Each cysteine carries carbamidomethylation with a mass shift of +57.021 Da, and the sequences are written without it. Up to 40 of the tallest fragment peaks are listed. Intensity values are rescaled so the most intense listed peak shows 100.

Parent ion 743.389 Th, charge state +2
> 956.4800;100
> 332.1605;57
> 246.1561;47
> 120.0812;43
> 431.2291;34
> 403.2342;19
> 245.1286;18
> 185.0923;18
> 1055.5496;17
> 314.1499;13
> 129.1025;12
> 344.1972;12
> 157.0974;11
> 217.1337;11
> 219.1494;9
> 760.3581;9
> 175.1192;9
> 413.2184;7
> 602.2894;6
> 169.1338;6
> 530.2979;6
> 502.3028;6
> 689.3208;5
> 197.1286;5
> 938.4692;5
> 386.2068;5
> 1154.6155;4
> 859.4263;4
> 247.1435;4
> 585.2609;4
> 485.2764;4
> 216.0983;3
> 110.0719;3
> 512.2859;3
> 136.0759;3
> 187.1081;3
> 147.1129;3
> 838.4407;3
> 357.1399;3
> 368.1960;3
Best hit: SPFVVPVASPSGDAR (0.99)
Modified residues: none; Cleavages seen: 10 of 14; From protein: Filamin-A (FLNA, P21333); Location: 2319-2333; Observed mass: 1484.763 Da; Order not shown by the fragments: S1-P2, P10-D13
Identified fragments:
y_1: 175.1192
y_2: 246.1561
y_6: 602.2894
y_7: 689.3208
y_8: 760.3581
y_9: 859.4263
y_10: 956.4800
y_11: 1055.5496
y_12: 1154.6155
b_2: 185.0923
b_3: 332.1605
b_4: 431.2291
b_5: 530.2979
y_6-17: 585.2609
y_10-18: 938.4692
b_3-18: 314.1499
b_4-18: 413.2184
b_5-18: 512.2859
a_2: 157.0974
a_4: 403.2342
a_5: 502.3028
int(VP-28): 169.1338
int(VP): 197.1286
int(PF-28): 217.1337
int(FV-28): 219.1494
int(PF): 245.1286
int(FV): 247.1435
int(PFV): 344.1972
int(PSGD): 357.1399
imm(F): 120.0812

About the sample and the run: The sample was obtained from Homo sapiens. Conditions of this sample: material: peripheral blood mononuclear cells; treatment: untreated control; extract: nuclear proteins; method: Q Exactive LC-MS/MS. Precursors were fragmented using HCD.